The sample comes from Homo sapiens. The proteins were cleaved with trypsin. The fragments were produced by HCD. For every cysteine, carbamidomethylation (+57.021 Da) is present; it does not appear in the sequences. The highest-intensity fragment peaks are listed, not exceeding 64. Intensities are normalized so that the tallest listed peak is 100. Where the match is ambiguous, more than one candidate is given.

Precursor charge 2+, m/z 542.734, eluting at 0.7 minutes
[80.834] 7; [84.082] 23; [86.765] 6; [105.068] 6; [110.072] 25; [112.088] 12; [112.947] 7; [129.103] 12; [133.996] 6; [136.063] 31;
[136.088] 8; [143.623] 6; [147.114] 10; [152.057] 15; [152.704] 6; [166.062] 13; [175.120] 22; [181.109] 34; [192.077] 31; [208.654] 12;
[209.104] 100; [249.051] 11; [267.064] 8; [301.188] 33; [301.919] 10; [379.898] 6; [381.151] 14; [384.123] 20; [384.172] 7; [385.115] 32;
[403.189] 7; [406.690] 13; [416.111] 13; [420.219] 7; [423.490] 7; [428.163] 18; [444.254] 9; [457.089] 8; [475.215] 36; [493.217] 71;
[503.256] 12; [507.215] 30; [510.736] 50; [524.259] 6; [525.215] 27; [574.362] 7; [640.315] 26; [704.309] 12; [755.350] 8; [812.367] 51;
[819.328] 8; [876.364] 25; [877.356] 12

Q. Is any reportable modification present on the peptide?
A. Yes, as follows: oxidation on M6.

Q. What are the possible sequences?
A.
- AHGDHM[Oxidation]ASSR - confident

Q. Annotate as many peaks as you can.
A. 175.120 -> y1 | 420.219 -> y4 | 704.309 -> y6 | 819.328 -> y7 | 876.364 -> y8 | 507.215 -> y9 2+ | 209.104 -> b2 | 381.151 -> b4 | 403.189 -> y4-NH3 | 503.256 -> y5-CH4SO | 640.315 -> y6-CH4SO | 812.367 -> y8-CH4SO | 475.215 -> y9-CH4SO 2+ | 181.109 -> a2 | 510.736 -> prec-CH4SO 2+ | 110.072 -> imm H | 112.088 -> imm R-NH3

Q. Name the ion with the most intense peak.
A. Peak at m/z 209.104, assigned b2: the first 2 residues (AH), charge 1+.

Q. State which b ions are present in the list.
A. b2 and b4.

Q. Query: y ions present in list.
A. y1, y4, y6, y7, y8 and y9.

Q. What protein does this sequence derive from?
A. Probable ATP-dependent RNA helicase DDX20 (DDX20, Q9UHI6), residues 488 to 497.